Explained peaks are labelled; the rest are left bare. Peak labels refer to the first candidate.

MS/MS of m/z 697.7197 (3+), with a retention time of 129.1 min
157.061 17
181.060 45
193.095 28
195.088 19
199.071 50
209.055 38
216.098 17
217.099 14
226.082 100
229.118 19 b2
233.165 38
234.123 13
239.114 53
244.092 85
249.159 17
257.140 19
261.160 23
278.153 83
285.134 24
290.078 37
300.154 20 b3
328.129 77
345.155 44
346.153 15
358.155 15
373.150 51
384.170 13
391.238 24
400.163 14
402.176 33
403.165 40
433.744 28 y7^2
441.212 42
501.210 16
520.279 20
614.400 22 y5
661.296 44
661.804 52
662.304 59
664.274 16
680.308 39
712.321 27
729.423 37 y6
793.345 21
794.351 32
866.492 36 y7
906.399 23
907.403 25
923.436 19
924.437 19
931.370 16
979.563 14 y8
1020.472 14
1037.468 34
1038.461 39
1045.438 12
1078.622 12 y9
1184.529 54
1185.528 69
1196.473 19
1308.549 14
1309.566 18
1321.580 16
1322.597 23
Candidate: IDAVHSYGGIVLHDVINIR
Posterior probability: 90%
Molecular formula: C94H151N27O27 | Mass error: +4.8 ppm | Share of listed intensity explained: 9% | Bonds covered: 7 of 18 | Protein match: 2-nitropropane dioxygenase (nppD, Q1LRW8) | Species: Cupriavidus metallidurans

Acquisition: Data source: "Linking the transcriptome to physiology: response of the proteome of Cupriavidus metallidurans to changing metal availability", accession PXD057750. The biological source of the sample is Cupriavidus metallidurans CH34. Experimental condition: medium: Tris-buffered mineral salt medium with sodium gluconate. For digestion, trypsin was used. Setup: Orbitrap Exploris 480, HCD.